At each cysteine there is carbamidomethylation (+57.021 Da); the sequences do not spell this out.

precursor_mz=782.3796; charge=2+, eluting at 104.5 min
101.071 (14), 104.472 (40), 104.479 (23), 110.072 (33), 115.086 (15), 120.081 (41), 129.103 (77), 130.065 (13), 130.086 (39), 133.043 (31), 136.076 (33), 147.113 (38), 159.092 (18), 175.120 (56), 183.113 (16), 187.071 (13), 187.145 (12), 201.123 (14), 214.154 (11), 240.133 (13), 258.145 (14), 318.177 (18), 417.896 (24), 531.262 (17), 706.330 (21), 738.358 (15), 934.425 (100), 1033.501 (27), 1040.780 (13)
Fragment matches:
| m/z | ion |
|---|---|
| 934.425 | y9 |
| 129.103 | y1-H2O |
| 130.086 | y1-NH3 |
| 147.113 | y1 |
| 133.043 | imm C(cam) |
| 1033.501 | y10 |
| 706.330 | y7 |
| 531.262 | b5 |
| 258.145 | y2-H2O |
| 101.071 | imm Q |
Suggested sequence: LGCTVVPMSGGQTEK
Estimated probability: 0.90
Also possible: none close
Modifications: only the fixed ones | Calculated monoisotopic mass: 1562.7433 Da | Precursor error: +0.9 ppm | Bond coverage: 4 of 14 | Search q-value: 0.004 | Neutral mass: 1562.745 Da | Residues the ladder does not order: L1-V5, P7-M8, S9-E14

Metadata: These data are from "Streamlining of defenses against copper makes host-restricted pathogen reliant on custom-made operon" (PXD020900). The material is from Bordetella bronchiseptica. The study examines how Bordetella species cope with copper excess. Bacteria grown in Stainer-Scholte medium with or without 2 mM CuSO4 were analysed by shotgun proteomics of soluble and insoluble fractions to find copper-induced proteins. enzyme=trypsin. The instrument used was Q Exactive.